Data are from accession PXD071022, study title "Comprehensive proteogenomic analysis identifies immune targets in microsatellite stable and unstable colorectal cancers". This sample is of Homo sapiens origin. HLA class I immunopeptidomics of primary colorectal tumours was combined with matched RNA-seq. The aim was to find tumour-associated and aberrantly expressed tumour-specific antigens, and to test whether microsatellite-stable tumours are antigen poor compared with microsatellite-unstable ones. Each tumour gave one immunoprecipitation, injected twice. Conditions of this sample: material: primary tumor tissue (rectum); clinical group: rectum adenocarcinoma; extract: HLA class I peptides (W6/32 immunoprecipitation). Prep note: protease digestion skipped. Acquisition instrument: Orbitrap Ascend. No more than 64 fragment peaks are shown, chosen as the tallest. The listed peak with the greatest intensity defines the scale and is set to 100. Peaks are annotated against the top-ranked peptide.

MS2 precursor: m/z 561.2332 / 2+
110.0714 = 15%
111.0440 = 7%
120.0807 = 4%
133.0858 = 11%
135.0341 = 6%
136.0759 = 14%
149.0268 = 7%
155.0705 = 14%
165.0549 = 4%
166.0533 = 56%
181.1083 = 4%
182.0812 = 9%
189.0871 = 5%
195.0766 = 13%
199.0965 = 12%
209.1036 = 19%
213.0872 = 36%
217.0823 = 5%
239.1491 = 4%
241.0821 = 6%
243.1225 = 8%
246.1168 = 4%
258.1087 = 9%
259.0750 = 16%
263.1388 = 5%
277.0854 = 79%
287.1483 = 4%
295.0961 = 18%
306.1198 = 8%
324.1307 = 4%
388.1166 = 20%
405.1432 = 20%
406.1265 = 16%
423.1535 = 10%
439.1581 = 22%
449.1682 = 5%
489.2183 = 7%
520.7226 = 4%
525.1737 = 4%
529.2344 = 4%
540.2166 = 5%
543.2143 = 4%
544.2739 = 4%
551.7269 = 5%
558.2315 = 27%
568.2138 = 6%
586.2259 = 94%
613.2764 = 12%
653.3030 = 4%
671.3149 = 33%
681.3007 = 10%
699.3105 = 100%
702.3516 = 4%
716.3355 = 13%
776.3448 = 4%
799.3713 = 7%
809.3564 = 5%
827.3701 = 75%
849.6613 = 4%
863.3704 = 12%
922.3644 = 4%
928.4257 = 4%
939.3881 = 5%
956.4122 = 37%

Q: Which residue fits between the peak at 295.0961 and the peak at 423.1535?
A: The gap comes to 128.0574. The residue that fits is glutamine (Q), residue mass 128.0586.

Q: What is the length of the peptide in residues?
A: Peptide length = 9 residues.

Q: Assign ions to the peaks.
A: 110.0714 [imm H] | 120.0807 [imm F] | 166.0533 [y1] | 181.1083 [a2] | 209.1036 [b2] | 258.1087 [internal QE] | 277.0854 [y2-H2O] | 295.0961 [y2] | 306.1198 [b3-H2O] | 324.1307 [b3] | 405.1432 [y3-H2O] | 406.1265 [y3-NH3] | 423.1535 [y3] | 439.1581 [b4] | 449.1682 [internal ADDF] | 529.2344 [precursor-CH4SO²⁺] | 558.2315 [a5] | 568.2138 [b5-H2O] | 586.2259 [b5] | 671.3149 [a6] | 681.3007 [b6-H2O] | 699.3105 [b6] | 799.3713 [a7] | 809.3564 [b7-H2O] | 827.3701 [b7] | 939.3881 [b8-NH3] | 956.4122 [b8]

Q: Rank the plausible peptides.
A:
- HADDFIQEM[+15.9949], probability 99%

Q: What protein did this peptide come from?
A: Antigen peptide transporter 2 (TAP2, Q03519), residues 584 to 592.

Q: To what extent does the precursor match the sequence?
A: That is an error of +2.1 ppm, since the calculated m/z is 561.2320.